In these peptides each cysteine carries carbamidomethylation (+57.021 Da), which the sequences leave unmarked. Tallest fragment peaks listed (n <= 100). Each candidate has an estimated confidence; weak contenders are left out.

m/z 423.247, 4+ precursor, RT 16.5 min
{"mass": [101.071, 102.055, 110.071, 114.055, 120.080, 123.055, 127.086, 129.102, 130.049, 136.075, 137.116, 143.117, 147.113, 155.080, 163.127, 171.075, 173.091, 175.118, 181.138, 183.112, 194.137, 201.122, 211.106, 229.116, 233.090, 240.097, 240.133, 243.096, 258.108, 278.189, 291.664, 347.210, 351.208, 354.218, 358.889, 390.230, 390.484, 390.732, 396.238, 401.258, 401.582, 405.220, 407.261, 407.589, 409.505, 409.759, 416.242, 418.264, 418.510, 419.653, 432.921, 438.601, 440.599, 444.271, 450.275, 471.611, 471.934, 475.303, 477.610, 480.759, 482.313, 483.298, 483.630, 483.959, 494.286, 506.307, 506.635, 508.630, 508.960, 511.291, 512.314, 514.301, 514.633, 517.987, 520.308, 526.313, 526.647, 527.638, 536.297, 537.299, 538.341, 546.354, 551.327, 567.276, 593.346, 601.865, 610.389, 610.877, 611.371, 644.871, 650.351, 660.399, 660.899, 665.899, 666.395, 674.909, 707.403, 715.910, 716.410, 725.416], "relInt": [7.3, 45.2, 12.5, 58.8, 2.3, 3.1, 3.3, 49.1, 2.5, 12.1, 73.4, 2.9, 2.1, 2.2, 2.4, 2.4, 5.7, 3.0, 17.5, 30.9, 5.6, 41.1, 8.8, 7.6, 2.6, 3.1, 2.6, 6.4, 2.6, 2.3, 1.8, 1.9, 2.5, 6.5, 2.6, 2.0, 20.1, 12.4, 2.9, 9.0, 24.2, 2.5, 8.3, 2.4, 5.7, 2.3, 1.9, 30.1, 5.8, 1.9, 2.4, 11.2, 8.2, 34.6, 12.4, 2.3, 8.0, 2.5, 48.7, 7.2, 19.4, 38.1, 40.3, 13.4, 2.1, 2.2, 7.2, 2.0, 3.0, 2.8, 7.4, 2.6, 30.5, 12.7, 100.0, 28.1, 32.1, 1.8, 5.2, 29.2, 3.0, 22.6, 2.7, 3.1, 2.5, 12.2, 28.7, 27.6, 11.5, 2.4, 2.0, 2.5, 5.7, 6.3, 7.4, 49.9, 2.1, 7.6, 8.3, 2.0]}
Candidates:
1) (+42.01)-AEVEQKKKRTFRK | near certain, 99%
PTMs: acetylation on the N-terminus
Elemental formula: C74H128N24O21
Calculated mass: 1688.9686 Da
Cleavages seen: 10 of 12
Source protein: Small ribosomal subunit protein uS19 (RPS15, P62841)
Residues: 2-14
Organism: Homo sapiens
Measured neutral mass: 1688.959 Da
Order not shown by the fragments: T10-R12
Peak identities: 147.113: y1 +K, 551.327: y4 +TFR, 354.218: y5^2+ +R, 418.264: y6^2+ +K, 482.313: y7^2+ +K, 546.354: y8^2+ +K, 610.389: y9^2+ +Q, 407.261: y9^3+, 674.909: y10^2+ +E, 483.298: y11^3+ +V, 526.313: y12^3+ +E, 114.055: b1 +(+42.01)-A, 243.096: b2 +E, 129.102: y1-H2O, 665.899: y10-H2O^2+, 666.395: y10-NH3^2+, 405.220: internal RTF, 101.071: Q immonium, 102.055: E immonium, 120.080: F immonium, 483.630: y11^3+ isotope, 526.647: y12^3+ isotope

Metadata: Sample origin: Homo sapiens. The sample: material: cell lysate; method: SILAC, Q Exactive; silac pair: MCF-10A vs MCF-7. Digestion protease: trypsin. Peptides were fragmented with HCD.